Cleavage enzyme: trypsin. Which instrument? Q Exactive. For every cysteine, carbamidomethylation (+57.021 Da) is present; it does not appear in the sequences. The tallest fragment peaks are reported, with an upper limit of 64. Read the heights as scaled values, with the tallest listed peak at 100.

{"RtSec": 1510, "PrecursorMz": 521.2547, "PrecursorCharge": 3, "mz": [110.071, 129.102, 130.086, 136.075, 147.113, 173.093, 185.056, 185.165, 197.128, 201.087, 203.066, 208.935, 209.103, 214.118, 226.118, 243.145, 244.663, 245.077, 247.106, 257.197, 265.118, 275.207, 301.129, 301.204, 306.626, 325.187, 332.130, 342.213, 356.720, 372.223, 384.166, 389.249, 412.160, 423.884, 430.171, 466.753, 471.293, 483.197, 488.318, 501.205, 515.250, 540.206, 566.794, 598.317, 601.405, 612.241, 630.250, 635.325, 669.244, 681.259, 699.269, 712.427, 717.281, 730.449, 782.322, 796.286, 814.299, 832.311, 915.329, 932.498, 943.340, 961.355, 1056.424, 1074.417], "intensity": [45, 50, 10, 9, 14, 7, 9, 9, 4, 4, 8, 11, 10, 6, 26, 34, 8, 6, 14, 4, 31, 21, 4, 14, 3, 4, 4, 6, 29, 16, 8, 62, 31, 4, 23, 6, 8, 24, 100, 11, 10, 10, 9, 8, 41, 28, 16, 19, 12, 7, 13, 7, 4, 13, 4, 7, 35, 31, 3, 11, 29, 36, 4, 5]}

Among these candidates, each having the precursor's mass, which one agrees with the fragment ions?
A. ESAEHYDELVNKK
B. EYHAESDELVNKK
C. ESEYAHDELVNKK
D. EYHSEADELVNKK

Chosen: B (EYHAESDELVNKK). Matched b and y fragment ions: 12 for A, 19 for B, 12 for C and 15 for D.

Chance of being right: 0.99
Peak annotations: {"488.318": "y4", "389.249": "y3", "129.102": "y1-H2O", "110.071": "imm. H", "601.405": "y5", "961.355": "b8", "814.299": "b7-H2O", "243.145": "int(NK)", "832.311": "b7", "265.118": "a2", "412.160": "b3-H2O", "356.720": "y6-H2O^2+", "943.340": "b8-H2O", "612.241": "b5-H2O", "483.197": "b4-H2O", "430.171": "b3", "275.207": "y2", "635.325": "y11^2+", "630.250": "b5", "372.223": "y3-NH3", "147.113": "y1", "301.204": "y5^2+", "699.269": "b6-H2O", "730.449": "y6", "501.205": "b4", "932.498": "y8", "130.086": "y1-NH3", "515.250": "prec-H2O^3+", "209.103": "int(HA)", "185.056": "int(SD-H2O)", "566.794": "y10^2+", "136.075": "imm. Y", "203.066": "int(SD)", "244.663": "y4^2+", "471.293": "y4-NH3", "712.427": "y6-H2O", "173.093": "int(AE-CO)", "342.213": "int(VNK)", "466.753": "y8^2+", "245.077": "int(DE)", "214.118": "int(VN)", "1074.417": "b9", "423.884": "y11^3+", "257.197": "y2-H2O", "717.281": "b6", "201.087": "int(AE)", "1056.424": "b9-H2O", "301.129": "int(YH)", "306.626": "b5-H2O^2+"}